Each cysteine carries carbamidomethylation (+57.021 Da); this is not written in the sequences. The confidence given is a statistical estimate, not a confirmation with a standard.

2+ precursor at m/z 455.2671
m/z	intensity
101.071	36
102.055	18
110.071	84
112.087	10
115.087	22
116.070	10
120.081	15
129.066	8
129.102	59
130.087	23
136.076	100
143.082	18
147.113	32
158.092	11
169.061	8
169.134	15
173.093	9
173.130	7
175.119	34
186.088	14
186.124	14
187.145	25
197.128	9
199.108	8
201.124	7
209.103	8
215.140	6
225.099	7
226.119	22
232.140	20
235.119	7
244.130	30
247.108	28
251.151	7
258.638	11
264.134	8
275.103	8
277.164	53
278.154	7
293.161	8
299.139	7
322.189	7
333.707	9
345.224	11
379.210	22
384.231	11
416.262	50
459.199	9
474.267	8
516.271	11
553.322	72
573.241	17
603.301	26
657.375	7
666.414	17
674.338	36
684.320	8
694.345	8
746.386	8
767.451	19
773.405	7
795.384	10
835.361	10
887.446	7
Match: AATLHALGR (confident)
Modified residues: none; Monoisotopic mass: 908.5192 Da; Mass error: +0.5 ppm; Explained intensity: 41%; Cleavages seen: 7 of 8; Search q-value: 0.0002; Residues the ladder does not order: none
Peak identities:
101.071	36	?
102.055	18	?
110.071	84	imm(H)
112.087	10	imm(R-17)
115.087	22	a2
116.070	10	?
120.081	15	?
129.066	8	?
129.102	59	?
130.087	23	?
136.076	100	?
143.082	18	b2
147.113	32	?
158.092	11	y1-17
169.061	8	?
169.134	15	?
173.093	9	?
173.130	7	?
175.119	34	y1
186.088	14	?
186.124	14	?
187.145	25	?
197.128	9	?
199.108	8	?
201.124	7	?
209.103	8	?
215.140	6	?
225.099	7	?
226.119	22	b3-18
232.140	20	y2
235.119	7	?
244.130	30	b3
247.108	28	?
251.151	7	?
258.638	11	?
264.134	8	?
275.103	8	?
277.164	53	y5^2+
278.154	7	?
293.161	8	?
299.139	7	?
322.189	7	int. LHA
333.707	9	y6^2+
345.224	11	y3
379.210	22	int. HALG
384.231	11	y7^2+
416.262	50	y4
459.199	9	?
474.267	8	?
516.271	11	?
553.322	72	y5
573.241	17	?
603.301	26	?
657.375	7	?
666.414	17	?
674.338	36	?
684.320	8	?
694.345	8	?
746.386	8	?
767.451	19	y7
773.405	7	?
795.384	10	?
835.361	10	?
887.446	7	?

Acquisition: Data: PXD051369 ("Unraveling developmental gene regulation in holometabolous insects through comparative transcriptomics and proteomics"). The sample was obtained from Bombyx mori. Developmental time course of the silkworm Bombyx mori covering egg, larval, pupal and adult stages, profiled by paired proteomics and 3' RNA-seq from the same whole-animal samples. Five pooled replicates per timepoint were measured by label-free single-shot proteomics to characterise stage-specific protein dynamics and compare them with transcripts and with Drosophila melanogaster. Sample conditions: material: whole animal; time: egg, freshly laid (white); stage: egg. The digest was prepared with trypsin. Note that the data were acquired on Orbitrap Exploris 480 with HCD fragmentation.